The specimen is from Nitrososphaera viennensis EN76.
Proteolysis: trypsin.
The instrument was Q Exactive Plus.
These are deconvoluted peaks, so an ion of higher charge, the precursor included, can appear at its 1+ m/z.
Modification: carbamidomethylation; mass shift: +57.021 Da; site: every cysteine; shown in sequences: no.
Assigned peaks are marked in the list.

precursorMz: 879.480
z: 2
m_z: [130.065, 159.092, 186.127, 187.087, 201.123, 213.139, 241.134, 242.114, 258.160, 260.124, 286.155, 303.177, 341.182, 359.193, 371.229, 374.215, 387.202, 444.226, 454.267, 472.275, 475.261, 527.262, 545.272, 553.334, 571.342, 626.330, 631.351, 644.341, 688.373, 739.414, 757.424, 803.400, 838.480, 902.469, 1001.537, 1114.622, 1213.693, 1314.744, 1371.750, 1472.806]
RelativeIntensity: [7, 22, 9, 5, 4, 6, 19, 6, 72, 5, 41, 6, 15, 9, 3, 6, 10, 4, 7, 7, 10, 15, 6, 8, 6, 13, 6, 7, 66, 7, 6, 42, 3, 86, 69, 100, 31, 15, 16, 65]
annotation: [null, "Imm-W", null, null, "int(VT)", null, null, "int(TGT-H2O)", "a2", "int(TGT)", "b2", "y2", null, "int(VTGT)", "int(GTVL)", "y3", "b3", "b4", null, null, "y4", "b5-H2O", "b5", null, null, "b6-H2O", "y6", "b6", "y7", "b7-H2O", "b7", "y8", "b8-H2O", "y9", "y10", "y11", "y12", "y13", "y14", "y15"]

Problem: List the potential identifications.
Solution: WVTGTVLVVDGGVTARQ, 0.99

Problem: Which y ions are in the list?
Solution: y2, y3, y4, y6, y7, y8, y9, y10, y11, y12, y13, y14 and y15.

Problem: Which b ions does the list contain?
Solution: b2, b3, b4, b5, b6 and b7.

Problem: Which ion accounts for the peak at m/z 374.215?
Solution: At m/z 374.215 the ion is y3, which denotes the last 3 residues (ARQ), charge 1+.